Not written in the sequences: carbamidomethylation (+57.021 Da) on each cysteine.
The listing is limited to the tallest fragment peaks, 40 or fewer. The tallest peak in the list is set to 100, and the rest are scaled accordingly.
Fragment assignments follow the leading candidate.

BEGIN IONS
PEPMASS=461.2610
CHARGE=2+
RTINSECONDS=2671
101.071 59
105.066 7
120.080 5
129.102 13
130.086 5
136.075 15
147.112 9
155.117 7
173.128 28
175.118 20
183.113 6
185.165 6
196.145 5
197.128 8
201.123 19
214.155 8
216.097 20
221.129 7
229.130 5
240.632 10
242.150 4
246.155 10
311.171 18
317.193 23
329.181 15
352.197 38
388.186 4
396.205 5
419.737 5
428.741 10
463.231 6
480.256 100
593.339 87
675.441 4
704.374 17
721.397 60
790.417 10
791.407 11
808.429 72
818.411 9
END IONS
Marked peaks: 175.118 = y1 +R, 246.155 = y2 +A, 317.193 = y3 +A, 480.256 = y4 +Y, 240.632 = y4^2, 593.339 = y5 +I, 721.397 = y6 +Q, 808.429 = y7 +S, 201.123 = b2 +LS, 329.181 = b3 +Q, 229.130 = y2-NH3, 463.231 = y4-NH3, 704.374 = y6-NH3, 790.417 = y7-H2O, 791.407 = y7-NH3, 396.205 = y7-NH3^2, 183.113 = b2-H2O, 311.171 = b3-H2O, 173.128 = a2, 214.155 = int. QI-CO, 216.097 = int. SQ, 242.150 = int. QI, 101.071 = Q immonium, 136.075 = Y immonium
Peptide call: LSQIYAAR
Confidence: very strong, 99%
Precursor mass error: -0.6 ppm
Matched intensity: 82%
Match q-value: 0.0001
Neutral mass: 920.507 Da
Residues whose order the peaks leave open: none

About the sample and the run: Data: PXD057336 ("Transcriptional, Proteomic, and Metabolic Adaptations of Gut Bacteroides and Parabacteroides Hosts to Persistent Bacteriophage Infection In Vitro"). enzyme=trypsin. The peptide ions were fragmented by HCD; the mass spectrometer was Orbitrap Exploris 480.